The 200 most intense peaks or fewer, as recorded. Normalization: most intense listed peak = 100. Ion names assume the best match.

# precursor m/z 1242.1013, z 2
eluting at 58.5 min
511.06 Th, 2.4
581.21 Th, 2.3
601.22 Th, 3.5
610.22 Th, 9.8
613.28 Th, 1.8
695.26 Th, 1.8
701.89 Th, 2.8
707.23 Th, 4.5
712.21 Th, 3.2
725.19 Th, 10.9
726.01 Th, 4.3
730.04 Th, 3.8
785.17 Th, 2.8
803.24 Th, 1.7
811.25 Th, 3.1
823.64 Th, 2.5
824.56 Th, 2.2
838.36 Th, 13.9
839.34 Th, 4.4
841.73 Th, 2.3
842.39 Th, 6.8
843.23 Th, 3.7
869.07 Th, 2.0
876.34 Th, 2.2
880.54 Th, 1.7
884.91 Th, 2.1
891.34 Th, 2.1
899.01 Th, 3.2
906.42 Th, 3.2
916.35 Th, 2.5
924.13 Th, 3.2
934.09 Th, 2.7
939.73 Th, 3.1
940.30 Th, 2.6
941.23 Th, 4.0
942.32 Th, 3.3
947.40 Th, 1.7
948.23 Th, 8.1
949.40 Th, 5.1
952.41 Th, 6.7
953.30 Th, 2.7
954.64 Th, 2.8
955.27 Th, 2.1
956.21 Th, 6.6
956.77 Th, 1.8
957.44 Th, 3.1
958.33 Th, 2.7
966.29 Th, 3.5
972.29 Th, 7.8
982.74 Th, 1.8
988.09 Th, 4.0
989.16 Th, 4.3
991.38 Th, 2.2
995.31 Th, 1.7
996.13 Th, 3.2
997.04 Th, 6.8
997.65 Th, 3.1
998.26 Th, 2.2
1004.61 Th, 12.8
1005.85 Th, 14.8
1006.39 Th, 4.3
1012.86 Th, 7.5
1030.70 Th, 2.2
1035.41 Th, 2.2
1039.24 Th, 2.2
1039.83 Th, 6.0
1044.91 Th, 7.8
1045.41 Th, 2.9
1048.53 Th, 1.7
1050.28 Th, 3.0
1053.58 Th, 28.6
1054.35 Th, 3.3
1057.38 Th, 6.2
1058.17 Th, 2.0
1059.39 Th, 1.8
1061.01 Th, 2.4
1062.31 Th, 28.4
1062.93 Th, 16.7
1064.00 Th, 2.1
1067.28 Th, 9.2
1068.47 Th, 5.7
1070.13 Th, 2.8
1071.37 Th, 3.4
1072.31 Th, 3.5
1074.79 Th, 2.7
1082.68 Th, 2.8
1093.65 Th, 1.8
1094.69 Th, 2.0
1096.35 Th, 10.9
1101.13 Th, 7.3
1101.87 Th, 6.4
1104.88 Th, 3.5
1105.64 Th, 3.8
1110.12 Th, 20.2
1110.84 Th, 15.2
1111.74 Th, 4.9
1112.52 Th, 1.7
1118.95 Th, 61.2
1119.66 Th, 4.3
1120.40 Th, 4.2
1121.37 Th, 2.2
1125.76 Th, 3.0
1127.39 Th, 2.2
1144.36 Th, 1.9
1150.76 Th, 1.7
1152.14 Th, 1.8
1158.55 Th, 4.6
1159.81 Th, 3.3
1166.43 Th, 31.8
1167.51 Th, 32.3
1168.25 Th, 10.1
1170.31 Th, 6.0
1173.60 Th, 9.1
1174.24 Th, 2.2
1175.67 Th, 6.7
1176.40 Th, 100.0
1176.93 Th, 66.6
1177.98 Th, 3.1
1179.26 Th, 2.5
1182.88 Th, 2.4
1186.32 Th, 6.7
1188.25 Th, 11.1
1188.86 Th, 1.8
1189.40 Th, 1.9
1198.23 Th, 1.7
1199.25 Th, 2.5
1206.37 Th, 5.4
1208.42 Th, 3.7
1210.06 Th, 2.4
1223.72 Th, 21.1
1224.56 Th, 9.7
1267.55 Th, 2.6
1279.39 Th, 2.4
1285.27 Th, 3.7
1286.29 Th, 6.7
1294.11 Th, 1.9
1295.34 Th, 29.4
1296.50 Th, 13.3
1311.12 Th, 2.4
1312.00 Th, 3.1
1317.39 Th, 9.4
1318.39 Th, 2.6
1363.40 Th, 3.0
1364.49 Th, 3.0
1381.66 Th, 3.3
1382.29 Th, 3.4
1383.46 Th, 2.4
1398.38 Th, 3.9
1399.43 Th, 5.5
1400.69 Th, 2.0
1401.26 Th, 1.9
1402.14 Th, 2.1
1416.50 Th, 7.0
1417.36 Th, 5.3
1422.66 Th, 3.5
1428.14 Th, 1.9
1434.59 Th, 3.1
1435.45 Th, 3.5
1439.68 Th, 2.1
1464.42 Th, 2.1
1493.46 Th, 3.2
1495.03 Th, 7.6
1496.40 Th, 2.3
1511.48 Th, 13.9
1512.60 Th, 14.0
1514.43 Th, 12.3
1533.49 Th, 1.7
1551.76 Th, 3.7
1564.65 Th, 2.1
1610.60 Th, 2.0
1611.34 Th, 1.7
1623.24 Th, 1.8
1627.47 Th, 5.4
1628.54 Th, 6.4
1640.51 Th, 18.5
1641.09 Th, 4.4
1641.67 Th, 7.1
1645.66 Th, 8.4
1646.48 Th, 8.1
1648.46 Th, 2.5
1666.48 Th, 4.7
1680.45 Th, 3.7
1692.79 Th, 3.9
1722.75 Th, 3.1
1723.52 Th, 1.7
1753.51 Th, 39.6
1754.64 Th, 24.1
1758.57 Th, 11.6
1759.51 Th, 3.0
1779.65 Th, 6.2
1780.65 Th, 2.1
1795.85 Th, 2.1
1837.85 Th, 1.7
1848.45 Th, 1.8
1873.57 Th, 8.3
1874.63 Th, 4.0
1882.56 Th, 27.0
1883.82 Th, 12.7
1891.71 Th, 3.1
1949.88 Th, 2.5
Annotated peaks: 601.22 is y5, 972.29 is y8 +EIE, 1188.25 is y10 +SE, 1317.39 is y11 +E, 1416.50 is y12 +V, 1645.66 is y14 +ND, 1758.57 is y15 +I, 1873.57 is y16 +D, 511.06 is b4, 610.22 is b5 +V, 725.19 is b6 +D, 838.36 is b7 +I, 1067.28 is b9 +ND, 1166.43 is b10 +V, 1295.34 is b11 +E, 1511.48 is b13 +SE, 1640.51 is b14 +E, 1753.51 is b15 +I, 1882.56 is b16 +E, 1005.85 is b17++ +Q, 1062.31 is b18++ +L, 1118.95 is b19++ +L, 712.21 is y6-H2O, 1514.43 is y13-NH3, 1050.28 is b9-NH3, 1364.49 is b12-H2O, 1493.46 is b13-H2O, 1039.24 is a9, 1167.51 is y20-H2O++ or b20-H2O++, 1176.40 is y20++ or b20++, 726.01 is b6 M+1, 839.34 is b7 M+1, 1068.47 is b9 M+1, 1296.50 is b11 M+1, 1318.39 is y11 M+1, 1417.36 is y12 M+1, 1512.60 is b13 M+1, 1646.48 is y14 M+1, 1754.64 is b15 M+1, 1759.51 is y15 M+1, 1874.63 is y16 M+1
Match: MEHLVDINDVESEEIEQLLDL - almost certain, 99%
Mods: none
Calculated mass: 2482.1785 Da
Explained intensity: 47%
Cleavages seen: 14 of 20
From protein: Ornithine carbamoyltransferase, catabolic (arcB, Q48296)
Measured neutral mass: 2482.188 Da
Order not fixed by the main ion series: M1-L4, N8-D9, S12-E13, D20-L21

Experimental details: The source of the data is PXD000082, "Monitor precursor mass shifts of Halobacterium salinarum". The study covers Halobacterium salinarum and Homo sapiens. Sample conditions: strain: NRC-1; material: gas vesicle-depleted cell lysate; medium: complex Halobacterium medium with trace metals (CM+). Enzyme: trypsin. Acquired on LTQ Orbitrap with CID. The fragment scans are low resolution (about ±0.5 m/z).